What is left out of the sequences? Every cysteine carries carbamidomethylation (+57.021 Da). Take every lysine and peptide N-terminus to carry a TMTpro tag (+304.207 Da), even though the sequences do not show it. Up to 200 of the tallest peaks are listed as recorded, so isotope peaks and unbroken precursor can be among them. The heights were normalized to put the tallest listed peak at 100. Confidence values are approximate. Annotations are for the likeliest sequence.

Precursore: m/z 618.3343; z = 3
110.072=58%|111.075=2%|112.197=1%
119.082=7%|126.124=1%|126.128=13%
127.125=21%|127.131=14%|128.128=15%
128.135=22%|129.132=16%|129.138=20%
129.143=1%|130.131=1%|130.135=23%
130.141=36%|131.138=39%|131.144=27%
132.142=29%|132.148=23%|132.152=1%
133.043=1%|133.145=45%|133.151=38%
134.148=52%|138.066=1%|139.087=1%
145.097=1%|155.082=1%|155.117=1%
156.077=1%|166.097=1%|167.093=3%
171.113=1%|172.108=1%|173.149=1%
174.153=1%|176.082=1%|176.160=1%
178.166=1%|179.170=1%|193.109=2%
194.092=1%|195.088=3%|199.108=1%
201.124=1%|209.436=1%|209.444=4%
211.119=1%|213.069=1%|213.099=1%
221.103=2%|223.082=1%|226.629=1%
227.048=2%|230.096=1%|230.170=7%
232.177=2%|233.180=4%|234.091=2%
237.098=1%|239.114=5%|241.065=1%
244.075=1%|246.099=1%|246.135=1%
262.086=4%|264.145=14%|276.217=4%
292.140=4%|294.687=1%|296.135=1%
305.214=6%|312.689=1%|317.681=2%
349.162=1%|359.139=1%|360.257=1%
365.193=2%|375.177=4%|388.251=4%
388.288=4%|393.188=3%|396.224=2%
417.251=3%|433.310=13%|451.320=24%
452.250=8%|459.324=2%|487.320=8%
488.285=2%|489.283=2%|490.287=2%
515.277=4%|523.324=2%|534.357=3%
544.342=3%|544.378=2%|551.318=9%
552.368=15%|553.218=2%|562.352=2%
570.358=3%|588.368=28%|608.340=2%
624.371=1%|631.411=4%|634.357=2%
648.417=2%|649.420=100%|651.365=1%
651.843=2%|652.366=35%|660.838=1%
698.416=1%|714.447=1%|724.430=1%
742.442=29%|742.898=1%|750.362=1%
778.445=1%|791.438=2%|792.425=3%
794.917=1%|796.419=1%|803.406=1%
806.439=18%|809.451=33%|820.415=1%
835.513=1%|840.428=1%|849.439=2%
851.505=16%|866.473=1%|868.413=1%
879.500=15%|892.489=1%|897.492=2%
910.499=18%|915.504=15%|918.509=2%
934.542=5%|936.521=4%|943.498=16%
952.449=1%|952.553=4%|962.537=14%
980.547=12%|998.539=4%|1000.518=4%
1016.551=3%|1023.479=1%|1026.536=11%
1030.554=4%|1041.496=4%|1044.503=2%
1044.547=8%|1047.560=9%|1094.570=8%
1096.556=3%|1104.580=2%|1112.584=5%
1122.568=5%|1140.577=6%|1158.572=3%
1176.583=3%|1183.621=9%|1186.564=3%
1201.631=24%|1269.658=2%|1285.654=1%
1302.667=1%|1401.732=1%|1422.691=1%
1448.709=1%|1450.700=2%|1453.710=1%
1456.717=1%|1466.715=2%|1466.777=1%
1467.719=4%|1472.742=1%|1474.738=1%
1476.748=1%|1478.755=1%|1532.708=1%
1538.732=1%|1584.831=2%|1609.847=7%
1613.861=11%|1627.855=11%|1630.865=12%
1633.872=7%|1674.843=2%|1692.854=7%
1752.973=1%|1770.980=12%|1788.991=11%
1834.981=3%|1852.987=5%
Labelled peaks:
110.072: imm. H
111.075: imm. H M+1
126.124: reporter ion
126.128: reporter ion
127.125: reporter ion
127.131: reporter ion
128.128: reporter ion
128.135: reporter ion
129.132: reporter ion
129.138: reporter ion
129.143: reporter ion
130.131: reporter ion
130.135: reporter ion
130.141: reporter ion
131.138: reporter ion
131.144: reporter ion
132.142: reporter ion
132.148: reporter ion
132.152: reporter ion
133.043: imm. C(cam)
133.145: reporter ion
133.151: reporter ion
134.148: reporter ion
155.082: internal PG
167.093: internal GH-CO
171.113: internal TP-CO
195.088: internal GH
199.108: internal TP
201.124: internal VT
211.119: internal HT-CO
221.103: internal HT-H2O
234.091: internal TC-CO
239.114: internal HT
244.075: internal TC-H2O
262.086: internal TC
292.140: internal PGH
296.135: internal GHT
305.214: cleaved tag
359.139: internal TCP
393.188: internal TPGH
396.224: y4-H2O++
433.310: y1-H2O
451.320: y1
452.250: b1
487.320: b2-CH4SO
515.277: y6-H2O++
523.324: a2
534.357: y2-H2O
551.318: b2
552.368: y2
553.218: internal PGHTC
588.368: b3-CH4SO
624.371: a3
631.411: y3-H2O
634.357: b3-H2O
649.420: y3
651.843: y9++
652.366: b3
742.442: b5-CH4SO
778.445: a5
791.438: y4-H2O
792.425: y4-NH3
806.439: b5
809.451: y4
879.500: b6-CH4SO
892.489: y5-H2O
910.499: y5
915.504: a6
943.498: b6
980.547: b7-CH4SO
1016.551: a7
1026.536: b7-H2O
1044.547: b7
1047.560: y6
1104.580: y7
1140.577: b8-CH4SO
1183.621: y8-H2O
1186.564: b8-H2O
1201.631: y8
1285.654: y9-NH3
1852.987: prec
ID: M[+15.9949]VTPGHTCPTK
P(correct): 0.99
Modified residues: oxidation on M1; Molecular formula: C67[13C]14H135N17[15N]4O23S2; Precursor mass error: -1.2 ppm; Intensity explained: 77%; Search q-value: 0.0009; Protein: Fructose-bisphosphate aldolase (ALDOC, A0A9F2RCU9); Precursor neutral mass: 1851.981 Da; Cleavage: one end was not made by the enzyme; Order not shown by the fragments: none

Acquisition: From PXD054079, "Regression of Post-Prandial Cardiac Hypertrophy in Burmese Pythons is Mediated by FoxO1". The sample under study is from Python bivittatus. Sample details: material: heart ventricle tissue; mixed: pooled feeding timepoints (TMT multiplex). Peptides were produced with trypsin as the protease. The measurements were made on Q Exactive HF-X. Charge deconvolution was applied to those fragments whose charge was readable.